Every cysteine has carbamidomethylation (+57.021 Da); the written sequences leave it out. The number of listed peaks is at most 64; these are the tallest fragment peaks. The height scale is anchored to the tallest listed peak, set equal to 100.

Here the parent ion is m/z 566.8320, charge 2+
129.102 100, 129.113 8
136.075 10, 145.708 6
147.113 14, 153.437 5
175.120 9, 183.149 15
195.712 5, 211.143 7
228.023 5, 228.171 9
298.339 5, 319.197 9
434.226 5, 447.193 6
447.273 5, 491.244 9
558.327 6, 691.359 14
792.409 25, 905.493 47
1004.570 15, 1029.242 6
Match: KVLTSLGDATK
Confidence: 99%
Molecular formula: C49H89N13O17; Theoretical neutral mass: 1131.6499 Da; Precursor error: -0.4 ppm; Intensity explained: 76%; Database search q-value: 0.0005; Measured neutral mass: 1131.649 Da
Fragment matches:
y1-H2O 129.102
y1 147.113
b2-NH3 211.143
b2 228.171
y3 319.197
y4 434.226
y5 491.244
precursor-NH3++ 558.327
y7 691.359
y8 792.409
y9 905.493
y10 1004.570

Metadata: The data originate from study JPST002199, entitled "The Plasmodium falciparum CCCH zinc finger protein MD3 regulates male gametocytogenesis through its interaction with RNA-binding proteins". Experimental condition: organism: Plasmodium falciparum. Digestion of the proteins employed trypsin. The peptide ions were fragmented by HCD.